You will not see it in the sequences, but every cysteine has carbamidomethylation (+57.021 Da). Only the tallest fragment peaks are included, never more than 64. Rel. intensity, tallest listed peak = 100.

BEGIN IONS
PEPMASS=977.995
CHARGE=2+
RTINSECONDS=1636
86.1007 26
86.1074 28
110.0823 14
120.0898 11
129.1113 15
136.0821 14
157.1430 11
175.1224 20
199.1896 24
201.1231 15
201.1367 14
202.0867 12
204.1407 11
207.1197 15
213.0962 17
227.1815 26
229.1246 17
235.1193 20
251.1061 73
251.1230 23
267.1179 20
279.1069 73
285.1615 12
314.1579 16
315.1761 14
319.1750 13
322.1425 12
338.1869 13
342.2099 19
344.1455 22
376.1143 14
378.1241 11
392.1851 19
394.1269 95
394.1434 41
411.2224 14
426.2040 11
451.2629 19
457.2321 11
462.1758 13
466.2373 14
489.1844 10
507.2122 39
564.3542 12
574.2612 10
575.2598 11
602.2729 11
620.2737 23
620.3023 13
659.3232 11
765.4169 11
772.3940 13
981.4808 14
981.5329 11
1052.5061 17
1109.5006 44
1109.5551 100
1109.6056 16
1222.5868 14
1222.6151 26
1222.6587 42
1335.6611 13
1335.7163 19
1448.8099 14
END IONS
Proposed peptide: DYDLLLIGASESNLLYR
Match probability: 99%
Competing matches: none close
Calculated monoisotopic mass: 1954.0048 Da; Backbone bonds with an ion: 11 of 16; Protein's organism: Helicobacter pylori; Observed mass: 1953.975 Da
Peak identities: y1 at 175.1224 | a2 at 251.1061 | y2 at 338.1869 | b3-H2O at 376.1143 | YDL internal at 392.1851 | b3 at 394.1269 | y3 at 451.2629 | b4 at 507.2122 | y4 at 564.3542 | b5-H2O at 602.2729 | b5 at 620.3023 | y6 at 765.4169 | y8 at 981.4808 | y10 at 1109.5551 | y11 at 1222.6587 | y12 at 1335.7163 | y13 at 1448.8099

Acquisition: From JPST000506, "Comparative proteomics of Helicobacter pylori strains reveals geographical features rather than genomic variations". Experimental condition: organism: Helicobacter pylori. For digestion, trypsin was used.